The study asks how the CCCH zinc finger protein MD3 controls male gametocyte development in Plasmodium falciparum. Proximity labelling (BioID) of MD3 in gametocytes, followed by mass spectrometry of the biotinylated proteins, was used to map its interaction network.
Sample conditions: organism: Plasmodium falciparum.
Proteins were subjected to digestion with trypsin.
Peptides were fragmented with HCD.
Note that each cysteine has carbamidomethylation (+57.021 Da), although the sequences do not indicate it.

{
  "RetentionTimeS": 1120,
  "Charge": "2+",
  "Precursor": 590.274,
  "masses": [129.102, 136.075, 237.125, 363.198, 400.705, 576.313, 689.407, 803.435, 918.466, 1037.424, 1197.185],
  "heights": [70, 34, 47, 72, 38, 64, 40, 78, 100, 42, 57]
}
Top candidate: TCDNLNVTSR, 0.99
Elemental formula: C45H78N16O19S
Theoretical neutral mass: 1178.5350 Da
Intensity explained: 55%
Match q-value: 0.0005
Annotation: y(3)+ = 363.20 | y(5)+ = 576.31 | y(6)+ = 689.41 | y(7)+ = 803.44 | y(8)+ = 918.47